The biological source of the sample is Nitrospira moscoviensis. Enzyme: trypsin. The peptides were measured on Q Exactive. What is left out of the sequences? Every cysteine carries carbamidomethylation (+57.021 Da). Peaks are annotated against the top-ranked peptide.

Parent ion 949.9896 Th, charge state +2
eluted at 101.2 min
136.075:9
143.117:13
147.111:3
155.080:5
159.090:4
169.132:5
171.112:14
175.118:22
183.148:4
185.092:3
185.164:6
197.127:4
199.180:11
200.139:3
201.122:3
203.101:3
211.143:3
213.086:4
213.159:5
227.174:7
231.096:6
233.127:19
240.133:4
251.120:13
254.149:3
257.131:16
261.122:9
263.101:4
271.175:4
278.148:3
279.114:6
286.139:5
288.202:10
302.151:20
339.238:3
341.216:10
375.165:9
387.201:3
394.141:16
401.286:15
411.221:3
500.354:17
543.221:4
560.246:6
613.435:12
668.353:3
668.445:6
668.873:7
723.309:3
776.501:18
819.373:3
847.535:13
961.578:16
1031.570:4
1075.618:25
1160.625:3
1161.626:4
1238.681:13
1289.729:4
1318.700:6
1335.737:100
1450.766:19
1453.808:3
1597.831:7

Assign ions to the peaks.
136.075 (Imm-Y), 143.117 (a2), 171.112 (b2), 175.118 (y1), 185.092 (internal DP-CO), 185.164 (internal IV-CO), 199.180 (internal IL-CO), 213.086 (internal DP), 213.159 (internal IV), 227.174 (internal IL), 233.127 (internal PY-CO), 251.120 (internal MF-CO), 261.122 (internal PY), 263.101 (internal FD), 271.175 (y2-NH3), 279.114 (internal MF), 288.202 (y2), 302.151 (b3), 375.165 (internal PYN), 394.141 (internal MFD), 401.286 (y3), 500.354 (y4), 560.246 (internal PYNNA), 613.435 (y5), 723.309 (internal PYNNAY), 776.501 (y6), 847.535 (y7), 961.578 (y8), 1075.618 (y9), 1238.681 (y10), 1318.700 (y11-NH3), 1335.737 (y11), 1450.766 (y12), 1597.831 (y13)

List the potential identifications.
GLMFDPYNNAYIVILR
Probability correct: 99%
Other possibilities: -

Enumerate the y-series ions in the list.
y1, y2, y3, y4, y5, y6, y7, y8, y9, y10, y11, y12 and y13.

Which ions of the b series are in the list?
b2 and b3.

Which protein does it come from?
BFN domain-containing protein (NITMOv2_1764, A0A0K2GBD7), residues 9 to 24.